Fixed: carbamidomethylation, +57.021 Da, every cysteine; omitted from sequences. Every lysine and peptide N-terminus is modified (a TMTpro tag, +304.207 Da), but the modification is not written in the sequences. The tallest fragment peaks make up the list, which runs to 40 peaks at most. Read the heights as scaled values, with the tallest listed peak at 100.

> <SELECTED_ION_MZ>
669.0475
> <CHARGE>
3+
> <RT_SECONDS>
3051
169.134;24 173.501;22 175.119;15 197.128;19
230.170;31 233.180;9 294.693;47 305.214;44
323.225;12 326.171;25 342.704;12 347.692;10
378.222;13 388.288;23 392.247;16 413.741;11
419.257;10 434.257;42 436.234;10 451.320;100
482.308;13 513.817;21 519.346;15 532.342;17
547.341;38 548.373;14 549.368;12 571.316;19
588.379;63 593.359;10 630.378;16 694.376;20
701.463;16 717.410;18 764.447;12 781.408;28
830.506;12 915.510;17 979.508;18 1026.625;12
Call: EIM(+15.99)SPTPVELHK (near certain, 99%)
Mods: oxidation on M3
Calculated monoisotopic mass: 2004.1211 Da
Error: -0.2 ppm
Matched intensity: 67%
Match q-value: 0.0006
Source protein: Glutamate receptor-interacting protein 1 (Grip1, P97879)
Position in protein: 977-988
Ions assigned: 451.320 y(1), 588.379 y(2), 294.693 y(2)++, 305.214 tag ion, 434.257 b(1), 547.341 b(2), 781.408 b(4), 326.171 int PVE, 169.134 int PV-CO, 513.817 y(6)++, 694.376 b(3), 197.128 int PV, 979.508 b(6), 717.410 b(4)-CH4SO, 915.510 b(6)-CH4SO, 701.463 y(3), 630.378 b(3)-CH4SO, 519.346 a(2), 1026.625 y(6), 830.506 y(4)

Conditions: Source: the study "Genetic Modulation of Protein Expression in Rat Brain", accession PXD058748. Taxonomy: Rattus norvegicus. Whole brain lysed in urea, Lys-C and trypsin digestion, 11-plex or 16-plex TMT labelling, offline basic reversed-phase fractionation, acidic LC-MS/MS on Orbitrap Fusion. Sample details: material: whole brain. Protein digestion was performed with trypsin. Instrument and fragmentation method: Orbitrap Fusion, HCD.